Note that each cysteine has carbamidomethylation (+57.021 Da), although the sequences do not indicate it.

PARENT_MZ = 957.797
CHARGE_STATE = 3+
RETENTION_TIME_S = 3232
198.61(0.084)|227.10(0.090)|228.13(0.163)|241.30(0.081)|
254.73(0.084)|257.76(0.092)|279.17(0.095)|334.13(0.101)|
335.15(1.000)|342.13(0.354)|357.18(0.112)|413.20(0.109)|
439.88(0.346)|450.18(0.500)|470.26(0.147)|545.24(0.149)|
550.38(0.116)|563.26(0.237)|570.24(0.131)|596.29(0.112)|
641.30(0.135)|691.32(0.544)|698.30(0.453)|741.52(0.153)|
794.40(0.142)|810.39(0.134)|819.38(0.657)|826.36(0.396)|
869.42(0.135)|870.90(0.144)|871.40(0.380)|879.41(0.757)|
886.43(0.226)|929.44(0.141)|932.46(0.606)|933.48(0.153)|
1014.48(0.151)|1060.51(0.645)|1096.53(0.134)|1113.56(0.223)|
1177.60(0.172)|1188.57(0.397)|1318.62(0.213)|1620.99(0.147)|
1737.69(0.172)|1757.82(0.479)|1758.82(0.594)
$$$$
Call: GMENLLEVQVPEDVEQQLQQLDCR isolated at M+1 0.90
Chemical formula: C119H196N34O44S2
Cleavages seen: 12 of 23
Annotation: 335.15: y2, 450.18: y3, 563.26: y4, 691.32: y5, 819.38: y6, 932.46: y7, 1060.51: y8, 1188.57: y9, 1757.82: y14, 879.41: y14++, 545.24: b5, 886.43: b8, 1014.48: b9, 1113.56: b10, 870.90: y14-NH3++, 641.30: b6-NH3, 869.42: b8-NH3, 1096.53: b10-NH3, 227.10: internal-PE, 228.13: internal-NL, 342.13: internal-PED, 357.18: internal-ENL, 470.26: internal-ENLL, 570.24: internal-PEDVE, 698.30: internal-PEDVEQ, 871.40: y14-NH3++ 13C, 1758.82: y14 13C

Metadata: The sample was sourced from Homo sapiens. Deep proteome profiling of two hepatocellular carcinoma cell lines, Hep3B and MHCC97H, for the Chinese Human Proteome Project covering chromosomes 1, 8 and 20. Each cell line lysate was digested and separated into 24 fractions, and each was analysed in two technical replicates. The sample: run type: fraction series; strain: Hep3B; material: cells; health: hepatocellular carcinoma; method: Q Exactive, data-dependent LC-MS/MS; fraction: fraction 6. Fragmentation = HCD.